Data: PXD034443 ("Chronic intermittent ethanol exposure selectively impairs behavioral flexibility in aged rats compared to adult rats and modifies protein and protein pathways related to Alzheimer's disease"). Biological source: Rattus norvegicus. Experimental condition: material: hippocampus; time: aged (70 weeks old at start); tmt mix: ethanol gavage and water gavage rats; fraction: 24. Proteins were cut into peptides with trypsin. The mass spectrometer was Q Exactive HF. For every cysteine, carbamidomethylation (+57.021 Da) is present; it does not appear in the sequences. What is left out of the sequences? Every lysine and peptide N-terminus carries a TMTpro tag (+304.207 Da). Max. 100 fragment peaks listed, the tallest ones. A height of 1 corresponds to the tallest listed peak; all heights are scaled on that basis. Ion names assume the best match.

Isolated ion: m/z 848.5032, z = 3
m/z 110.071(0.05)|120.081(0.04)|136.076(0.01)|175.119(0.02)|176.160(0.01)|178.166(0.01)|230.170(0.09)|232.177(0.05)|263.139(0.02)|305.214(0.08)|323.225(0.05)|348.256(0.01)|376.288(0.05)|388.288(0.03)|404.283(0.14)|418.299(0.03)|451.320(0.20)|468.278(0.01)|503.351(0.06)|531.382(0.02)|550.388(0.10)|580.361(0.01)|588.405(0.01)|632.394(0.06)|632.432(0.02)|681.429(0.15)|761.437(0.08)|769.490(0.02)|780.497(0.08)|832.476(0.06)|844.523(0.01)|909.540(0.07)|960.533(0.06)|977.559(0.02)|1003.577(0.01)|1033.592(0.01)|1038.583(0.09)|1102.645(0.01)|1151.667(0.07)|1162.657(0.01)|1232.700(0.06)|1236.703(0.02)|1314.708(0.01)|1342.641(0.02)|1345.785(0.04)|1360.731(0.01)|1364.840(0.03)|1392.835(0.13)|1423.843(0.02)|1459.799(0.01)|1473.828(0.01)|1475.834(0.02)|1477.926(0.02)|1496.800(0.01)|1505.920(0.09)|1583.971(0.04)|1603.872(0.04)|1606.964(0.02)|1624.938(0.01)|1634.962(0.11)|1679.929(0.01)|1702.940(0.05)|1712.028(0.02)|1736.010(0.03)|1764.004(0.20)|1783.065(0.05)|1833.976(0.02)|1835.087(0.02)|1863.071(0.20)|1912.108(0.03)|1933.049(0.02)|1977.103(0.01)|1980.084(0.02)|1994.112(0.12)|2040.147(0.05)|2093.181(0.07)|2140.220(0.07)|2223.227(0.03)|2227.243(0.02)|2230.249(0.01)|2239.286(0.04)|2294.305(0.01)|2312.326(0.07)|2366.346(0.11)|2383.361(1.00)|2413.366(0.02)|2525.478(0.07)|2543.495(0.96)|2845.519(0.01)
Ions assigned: y1 +K at 451.320 | y2 +V at 550.388 | y3 +M at 681.429 | y4 +V at 780.497 | y5 +E at 909.540 | y6 +E at 1038.583 | y7 +L at 1151.667 | y8 +K at 1583.971 | y9 +Q at 1712.028 | y10 +A at 1783.065 | y11 +E at 1912.108 | y13 +VE at 2140.220 | b1 +V at 404.283 | b2 +V at 503.351 | b3 +E at 632.394 | b4 +E at 761.437 | b5 +A at 832.476 | b6 +Q at 960.533 | b7 +K at 1392.835 | b8 +L at 1505.920 | b9 +E at 1634.962 | b10 +E at 1764.004 | b11 +V at 1863.071 | b12 +M at 1994.112 | b13 +V at 2093.181 | b12-NH3 at 1977.103 | a1 at 376.288 | a7 at 1364.840 | a8 at 1477.926 | a9 at 1606.964 | a10 at 1736.010 | a11 at 1835.087 | precursor at 2543.495 | cleaved tag at 305.214
Candidates:
  VVEEAQKLEEVMVK	0.99
PTMs: only the fixed ones | Formula: C95[13C]21H198N20[15N]6O33S | Monoisotopic mass: 2542.4862 Da | Backbone bonds with an ion: 13 of 13 | Taxon: Rattus norvegicus